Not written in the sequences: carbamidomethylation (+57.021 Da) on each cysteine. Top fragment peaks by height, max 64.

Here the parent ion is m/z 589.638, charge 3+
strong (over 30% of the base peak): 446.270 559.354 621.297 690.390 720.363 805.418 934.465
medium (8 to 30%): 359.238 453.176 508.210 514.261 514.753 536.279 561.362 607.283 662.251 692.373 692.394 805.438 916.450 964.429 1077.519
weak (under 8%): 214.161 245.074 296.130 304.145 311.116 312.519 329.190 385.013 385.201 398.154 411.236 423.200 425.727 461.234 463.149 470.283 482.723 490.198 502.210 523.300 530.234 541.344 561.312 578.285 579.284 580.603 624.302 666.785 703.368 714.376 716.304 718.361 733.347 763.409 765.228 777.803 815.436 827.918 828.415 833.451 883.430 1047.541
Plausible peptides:
1. IPSHGEVIEDMLSALR | confident, 99%
Mods: none | Formula: C76H127N21O25S | Calculated mass: 1765.9033 Da | Matched intensity: 64% | Cleavages seen: 8 of 15 | Precursor neutral mass: 1765.892 Da
Peaks accounted for: [(359.24, "y3"), (446.27, "y4"), (559.35, "y5"), (690.39, "y6"), (805.42, "y7"), (934.47, "y8"), (1047.54, "y9"), (621.30, "b6"), (720.36, "b7"), (833.45, "b8"), (1077.52, "b10"), (541.34, "y5-H2O"), (916.45, "y8-H2O"), (815.44, "b8-H2O"), (692.37, "a7"), (245.07, "int. ED"), (423.20, "int. HGEV"), (508.21, "int. PSHGE"), (607.28, "int. PSHGEV")]

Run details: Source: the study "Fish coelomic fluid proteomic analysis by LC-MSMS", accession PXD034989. Peptides were produced with trypsin as the protease. For these measurements the instrument was timsTOF Pro.